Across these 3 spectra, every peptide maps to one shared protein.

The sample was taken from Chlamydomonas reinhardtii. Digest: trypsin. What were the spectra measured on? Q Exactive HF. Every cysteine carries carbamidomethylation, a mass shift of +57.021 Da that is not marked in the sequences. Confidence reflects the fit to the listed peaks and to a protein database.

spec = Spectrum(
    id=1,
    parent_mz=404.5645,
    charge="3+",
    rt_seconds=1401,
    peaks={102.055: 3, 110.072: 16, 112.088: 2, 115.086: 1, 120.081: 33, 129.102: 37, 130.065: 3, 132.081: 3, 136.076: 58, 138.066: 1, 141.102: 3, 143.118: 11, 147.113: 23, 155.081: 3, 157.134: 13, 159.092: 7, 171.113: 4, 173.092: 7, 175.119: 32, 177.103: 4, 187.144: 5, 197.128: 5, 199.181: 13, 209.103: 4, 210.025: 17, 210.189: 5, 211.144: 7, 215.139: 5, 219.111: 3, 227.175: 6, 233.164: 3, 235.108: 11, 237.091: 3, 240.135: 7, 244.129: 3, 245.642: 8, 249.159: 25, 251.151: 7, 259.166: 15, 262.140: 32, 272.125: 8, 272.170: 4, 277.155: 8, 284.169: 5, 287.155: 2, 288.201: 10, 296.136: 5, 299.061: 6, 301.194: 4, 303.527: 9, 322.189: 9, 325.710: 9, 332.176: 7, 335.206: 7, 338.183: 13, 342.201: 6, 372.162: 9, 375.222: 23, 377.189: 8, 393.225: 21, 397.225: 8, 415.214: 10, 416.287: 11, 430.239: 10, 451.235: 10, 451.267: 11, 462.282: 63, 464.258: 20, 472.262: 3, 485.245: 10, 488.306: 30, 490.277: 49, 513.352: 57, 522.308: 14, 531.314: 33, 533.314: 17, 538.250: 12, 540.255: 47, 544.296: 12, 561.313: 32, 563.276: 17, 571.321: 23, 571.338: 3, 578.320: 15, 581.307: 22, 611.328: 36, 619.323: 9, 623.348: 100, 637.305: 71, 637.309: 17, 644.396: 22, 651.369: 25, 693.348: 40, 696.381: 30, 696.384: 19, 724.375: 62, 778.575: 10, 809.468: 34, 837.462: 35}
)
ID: [Gln->pyro-Glu]-QKLHAYLLDK (99%)
Fragment annotation: 110.072 [immonium H], 129.102 [y1-H2O], 136.076 [immonium Y], 147.113 [y1], 240.135 [b2], 244.129 [y2-H2O], 245.642 [b4(2+)], 262.140 [y2], 322.189 [int(LHA)], 335.206 [b3-H2O], 342.201 [int(LLD)], 375.222 [y3], 430.239 [y7(2+)], 462.282 [a4], 472.262 [b4-H2O], 488.306 [y4], 490.277 [b4], 544.296 [b5-NH3], 561.313 [b5], 651.369 [y5], 696.381 [a6], 724.375 [b6], 809.468 [a7], 837.462 [b7]

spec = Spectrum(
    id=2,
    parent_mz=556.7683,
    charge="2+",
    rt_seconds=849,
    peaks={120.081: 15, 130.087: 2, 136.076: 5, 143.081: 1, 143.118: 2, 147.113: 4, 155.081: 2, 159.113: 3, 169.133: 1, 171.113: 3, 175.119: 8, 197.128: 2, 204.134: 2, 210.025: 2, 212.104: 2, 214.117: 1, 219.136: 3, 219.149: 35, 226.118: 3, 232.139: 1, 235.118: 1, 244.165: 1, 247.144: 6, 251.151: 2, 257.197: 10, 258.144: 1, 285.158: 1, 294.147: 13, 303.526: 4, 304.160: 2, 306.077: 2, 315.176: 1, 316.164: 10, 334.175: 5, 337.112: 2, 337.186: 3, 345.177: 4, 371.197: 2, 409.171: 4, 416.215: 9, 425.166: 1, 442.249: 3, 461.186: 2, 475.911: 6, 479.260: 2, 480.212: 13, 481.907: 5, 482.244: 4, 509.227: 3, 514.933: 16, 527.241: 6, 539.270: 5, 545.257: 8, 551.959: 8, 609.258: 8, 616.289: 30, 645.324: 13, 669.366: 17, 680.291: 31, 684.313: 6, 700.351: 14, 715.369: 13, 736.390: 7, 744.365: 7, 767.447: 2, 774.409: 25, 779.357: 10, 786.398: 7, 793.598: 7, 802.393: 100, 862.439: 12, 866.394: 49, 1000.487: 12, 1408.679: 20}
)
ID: FVSVAEADM[Oxidation]K (99%)
Fragment annotation: 120.081 [immonium F], 130.087 [y1-NH3], 147.113 [y1], 219.149 [a2], 247.144 [b2], 258.144 [int(SVA)], 294.147 [y2], 316.164 [b3-H2O], 334.175 [b3], 345.177 [y3-CH4SO], 409.171 [y3], 416.215 [y4-CH4SO], 480.212 [y4], 545.257 [y5-CH4SO], 609.258 [y5], 616.289 [y6-CH4SO], 680.291 [y6], 779.357 [y7], 802.393 [y8-CH4SO], 866.394 [y8]

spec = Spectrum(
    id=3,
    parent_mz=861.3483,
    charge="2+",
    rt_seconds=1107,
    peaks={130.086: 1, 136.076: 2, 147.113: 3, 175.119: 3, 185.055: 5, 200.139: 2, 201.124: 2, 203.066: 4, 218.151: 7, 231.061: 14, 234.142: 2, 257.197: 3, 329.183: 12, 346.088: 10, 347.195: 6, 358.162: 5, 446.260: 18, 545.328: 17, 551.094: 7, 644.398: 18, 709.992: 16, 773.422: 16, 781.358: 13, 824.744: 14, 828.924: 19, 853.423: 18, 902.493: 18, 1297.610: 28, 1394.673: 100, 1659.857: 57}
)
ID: DDDDDDEEEVVVEAK (99%)
Fragment annotation: 130.086 [y1-NH3], 147.113 [y1], 200.139 [y2-H2O], 201.124 [y2-NH3], 203.066 [a2], 218.151 [y2], 231.061 [b2], 329.183 [y3-H2O], 346.088 [b3], 347.195 [y3], 358.162 [int(EEV)], 446.260 [y4], 545.328 [y5], 644.398 [y6], 902.493 [y8]

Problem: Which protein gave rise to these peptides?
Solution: Nucleolar protein 56 (CHLRE_12g525200v5, A0A2K3D4E7).

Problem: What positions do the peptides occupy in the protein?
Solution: FVSVAEADMK (135-144), QKLHAYLLDK (281-290), DDDDDDEEEVVVEAK (457-471).

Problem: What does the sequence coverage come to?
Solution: The peptides include 35 of the 503 residues of the protein (7%).